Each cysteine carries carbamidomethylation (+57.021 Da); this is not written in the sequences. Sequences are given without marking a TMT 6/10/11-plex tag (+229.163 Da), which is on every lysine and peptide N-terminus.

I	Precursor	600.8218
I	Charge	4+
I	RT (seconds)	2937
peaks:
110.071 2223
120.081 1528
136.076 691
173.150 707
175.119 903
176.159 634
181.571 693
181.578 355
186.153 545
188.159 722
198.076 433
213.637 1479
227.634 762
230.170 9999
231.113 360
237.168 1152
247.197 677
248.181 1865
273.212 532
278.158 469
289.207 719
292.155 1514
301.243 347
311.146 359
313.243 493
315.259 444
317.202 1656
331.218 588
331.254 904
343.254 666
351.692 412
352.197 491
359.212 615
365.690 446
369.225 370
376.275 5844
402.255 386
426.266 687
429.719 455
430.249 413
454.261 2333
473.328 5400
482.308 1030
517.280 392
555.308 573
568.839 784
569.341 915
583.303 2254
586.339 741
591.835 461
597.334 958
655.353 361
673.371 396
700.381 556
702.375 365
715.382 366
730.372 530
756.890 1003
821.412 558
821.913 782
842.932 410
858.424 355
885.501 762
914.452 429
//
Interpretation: SHEFQLGNRVDEANTPK
Probability correct: 0.99
Other candidates: nothing close
Modifications: only the fixed ones
Monoisotopic mass: 2399.2599 Da
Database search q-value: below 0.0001
Taxon: Mus musculus
Observed mass: 2399.258 Da
Order not fixed by the main ion series: G7-D11, A13-T15
Peak assignments: 110.071 [Imm-H], 120.081 [Imm-F], 227.634 [b2^2], 230.170 [whole tag], 237.168 [y2^2], 289.207 [a1], 292.155 [b3^2], 317.202 [b1], 365.690 [b4^2], 376.275 [y1], 426.266 [a2], 429.719 [b5^2], 454.261 [b2], 473.328 [y2], 555.308 [a3], 583.303 [b3], 702.375 [a4], 715.382 [y11^2], 730.372 [b4], 756.890 [b11^2], 821.412 [b12^2], 821.913 [b12^2 iso1], 858.424 [b5]

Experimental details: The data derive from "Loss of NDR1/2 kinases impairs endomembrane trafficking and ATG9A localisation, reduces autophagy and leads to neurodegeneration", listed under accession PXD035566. Source organism: Mus musculus. Experimental condition: strain: C57BL/6J background; material: hippocampus; time: postnatal day 20; extract: total proteome (phospho-enrichment flow-through), high-pH reversed-phase fraction; tmt mix: 5 control and 5 Ndr1/2 double knockout hippocampi; fraction: high-pH fraction 4. Peptides were produced with trypsin as the protease. Instrument = Orbitrap Eclipse; fragmentation = HCD.